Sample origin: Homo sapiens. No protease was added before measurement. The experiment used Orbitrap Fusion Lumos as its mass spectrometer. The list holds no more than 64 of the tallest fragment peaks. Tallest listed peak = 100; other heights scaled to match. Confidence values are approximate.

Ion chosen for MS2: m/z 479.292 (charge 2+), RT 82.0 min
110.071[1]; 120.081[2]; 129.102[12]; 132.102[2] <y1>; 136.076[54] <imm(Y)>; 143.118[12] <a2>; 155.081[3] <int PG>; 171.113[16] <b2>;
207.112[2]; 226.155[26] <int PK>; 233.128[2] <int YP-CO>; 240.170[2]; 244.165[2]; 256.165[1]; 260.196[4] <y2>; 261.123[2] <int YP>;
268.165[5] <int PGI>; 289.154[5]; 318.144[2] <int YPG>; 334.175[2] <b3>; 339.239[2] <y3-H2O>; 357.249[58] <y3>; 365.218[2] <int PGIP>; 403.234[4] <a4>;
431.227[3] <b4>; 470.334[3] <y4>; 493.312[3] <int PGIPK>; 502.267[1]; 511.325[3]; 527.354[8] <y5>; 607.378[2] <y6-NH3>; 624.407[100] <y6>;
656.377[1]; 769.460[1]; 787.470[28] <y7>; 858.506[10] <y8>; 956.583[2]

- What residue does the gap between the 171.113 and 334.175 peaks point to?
  A residue mass of 163.063, that of tyrosine (Y), matches the observed gap of 163.062.

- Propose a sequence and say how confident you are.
  VAYPGIPKL (prob. 99%)

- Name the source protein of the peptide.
  Histone-lysine N-methyltransferase 2A (KMT2A, Q03164), residues 2323 to 2331.

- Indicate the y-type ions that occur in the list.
  y1, y2, y3, y4, y5, y6, y7 and y8.

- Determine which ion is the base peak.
  The signal at m/z 624.407 corresponds to y6, namely the last 6 residues (PGIPKL), charge 1+.